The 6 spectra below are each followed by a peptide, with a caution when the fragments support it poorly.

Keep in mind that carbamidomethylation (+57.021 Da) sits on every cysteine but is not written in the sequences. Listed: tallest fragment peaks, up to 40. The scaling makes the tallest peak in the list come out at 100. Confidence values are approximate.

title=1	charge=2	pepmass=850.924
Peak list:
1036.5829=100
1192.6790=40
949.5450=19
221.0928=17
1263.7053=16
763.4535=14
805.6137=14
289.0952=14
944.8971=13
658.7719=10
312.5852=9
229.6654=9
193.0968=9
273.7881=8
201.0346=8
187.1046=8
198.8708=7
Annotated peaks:
m/z 763.4535: y7
m/z 949.5450: y9 +SV
m/z 1036.5829: y10 +S
m/z 1192.6790: y12 +GV
m/z 1263.7053: y13 +A
m/z 221.0928: b2 +GY
m/z 193.0968: a2
m/z 289.0952: int(GCA)
Likeliest peptide: GYGCAGVSSVAYGLLAR [0.90]
Chemical formula: C74H117N21O23S | Share of listed intensity explained: 72% | Protein's organism: Homo sapiens | Precursor neutral mass: 1699.833 Da

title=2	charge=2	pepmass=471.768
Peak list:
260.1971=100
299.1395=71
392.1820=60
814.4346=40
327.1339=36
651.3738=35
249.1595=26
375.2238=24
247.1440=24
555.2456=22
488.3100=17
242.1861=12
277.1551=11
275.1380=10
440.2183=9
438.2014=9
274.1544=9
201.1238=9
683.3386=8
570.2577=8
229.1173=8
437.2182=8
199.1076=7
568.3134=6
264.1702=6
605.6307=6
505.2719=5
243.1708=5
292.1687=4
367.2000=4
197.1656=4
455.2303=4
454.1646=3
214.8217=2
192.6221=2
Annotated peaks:
m/z 260.1971: y2 +LK
m/z 375.2238: y3 +D
m/z 488.3100: y4 +L
m/z 651.3738: y5 +Y
m/z 814.4346: y6 +Y
m/z 292.1687: b2 +KY
m/z 455.2303: b3 +Y
m/z 568.3134: b4 +L
m/z 683.3386: b5 +D
m/z 242.1861: y2-H2O
m/z 243.1708: y2-NH3
m/z 274.1544: b2-H2O
m/z 275.1380: b2-NH3
m/z 437.2182: b3-H2O
m/z 438.2014: b3-NH3
m/z 264.1702: a2
m/z 201.1238: int(LD-CO)
m/z 229.1173: int(LD)
m/z 249.1595: int(YL-CO)
m/z 277.1551: int(YL)
m/z 299.1395: int(YY-CO)
m/z 327.1339: int(YY)
m/z 392.1820: int(YLD)
m/z 440.2183: int(YYL)
m/z 555.2456: int(YYLD)
Likeliest peptide: KYYLDLK [0.99]
Chemical formula: C46H71N9O12 | Share of listed intensity explained: 89% | Precursor neutral mass: 941.521 Da

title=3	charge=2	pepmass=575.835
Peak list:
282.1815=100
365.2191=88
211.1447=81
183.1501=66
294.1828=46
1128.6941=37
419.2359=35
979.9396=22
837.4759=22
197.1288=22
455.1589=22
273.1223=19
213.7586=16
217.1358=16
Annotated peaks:
m/z 294.1828: y2 +FK
m/z 365.2191: y3 +A
m/z 211.1447: b2 +LP
m/z 183.1501: a2
m/z 197.1288: int(PV)
Likeliest peptide: LPVFNKSAFK [0.90]
Chemical formula: C56H87N13O13 | Share of listed intensity explained: 51% | Protein's organism: Homo sapiens | Precursor neutral mass: 1149.655 Da

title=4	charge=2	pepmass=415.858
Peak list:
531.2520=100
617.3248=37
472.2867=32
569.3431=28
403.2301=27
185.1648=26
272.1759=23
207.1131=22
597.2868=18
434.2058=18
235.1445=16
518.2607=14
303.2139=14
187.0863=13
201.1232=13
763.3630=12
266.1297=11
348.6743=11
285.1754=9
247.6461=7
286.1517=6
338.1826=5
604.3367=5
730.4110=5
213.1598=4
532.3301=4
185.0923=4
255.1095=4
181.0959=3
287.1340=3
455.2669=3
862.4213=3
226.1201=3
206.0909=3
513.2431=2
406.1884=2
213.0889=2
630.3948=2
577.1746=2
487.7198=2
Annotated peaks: nothing assigned
Likeliest peptide: none found
Precursor neutral mass: 829.701 Da

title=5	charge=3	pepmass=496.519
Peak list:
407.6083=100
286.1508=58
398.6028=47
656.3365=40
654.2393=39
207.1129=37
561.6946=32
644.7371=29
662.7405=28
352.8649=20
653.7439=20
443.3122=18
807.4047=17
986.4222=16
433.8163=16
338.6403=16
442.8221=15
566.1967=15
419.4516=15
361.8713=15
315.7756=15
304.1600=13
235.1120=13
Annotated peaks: nothing assigned
Likeliest peptide: unidentified
Precursor neutral mass: 1486.535 Da

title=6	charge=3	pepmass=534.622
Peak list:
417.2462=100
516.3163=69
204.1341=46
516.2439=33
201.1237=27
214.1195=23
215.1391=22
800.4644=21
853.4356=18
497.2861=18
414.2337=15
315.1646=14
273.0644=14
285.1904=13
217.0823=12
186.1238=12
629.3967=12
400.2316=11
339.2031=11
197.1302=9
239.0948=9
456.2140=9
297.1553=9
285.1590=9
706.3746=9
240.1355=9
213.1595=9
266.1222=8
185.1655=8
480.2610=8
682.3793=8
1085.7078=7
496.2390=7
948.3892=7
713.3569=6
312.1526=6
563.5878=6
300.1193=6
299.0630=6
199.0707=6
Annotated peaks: nothing assigned
Likeliest peptide: no confident match
Precursor neutral mass: 1600.844 Da

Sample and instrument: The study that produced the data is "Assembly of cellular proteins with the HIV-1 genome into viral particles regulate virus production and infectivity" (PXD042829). The sample is from Homo sapiens. Enzyme: trypsin. Instrument: Q Exactive. Multiply charged fragments may be listed at their singly charged m/z, since the data were charge-deconvoluted.